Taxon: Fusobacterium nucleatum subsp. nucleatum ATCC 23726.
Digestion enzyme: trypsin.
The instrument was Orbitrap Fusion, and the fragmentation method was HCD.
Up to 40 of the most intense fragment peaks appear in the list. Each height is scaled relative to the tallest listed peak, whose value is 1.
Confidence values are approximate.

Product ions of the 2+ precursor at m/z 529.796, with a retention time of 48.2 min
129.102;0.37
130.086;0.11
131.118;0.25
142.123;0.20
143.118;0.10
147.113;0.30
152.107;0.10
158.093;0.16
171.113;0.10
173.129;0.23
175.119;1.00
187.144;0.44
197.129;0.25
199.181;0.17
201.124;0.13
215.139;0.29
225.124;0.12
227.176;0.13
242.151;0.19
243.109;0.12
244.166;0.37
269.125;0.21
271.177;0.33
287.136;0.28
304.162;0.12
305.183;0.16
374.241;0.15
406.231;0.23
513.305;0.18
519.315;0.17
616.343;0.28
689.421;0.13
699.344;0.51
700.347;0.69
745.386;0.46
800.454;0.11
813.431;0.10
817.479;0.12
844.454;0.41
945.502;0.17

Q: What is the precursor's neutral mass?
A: 1057.577 Da, the result of (m/z minus 1.00728) times 2.

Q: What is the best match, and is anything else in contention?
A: LTVENQNLK
Estimated probability: 99%

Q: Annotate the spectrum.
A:
129.102: y1-H2O
130.086: y1-NH3
147.113: y1
187.144: a2
197.129: b2-H2O
215.139: b2
374.241: y3
616.343: y5
745.386: y6
844.454: y7
945.502: y8
Probably co-isolated: LQQAVLTTGK/2 at m/z 529.81, with b2 242.151, y3 305.183, y4 406.231, y5 519.315, y7 689.421, y8 817.479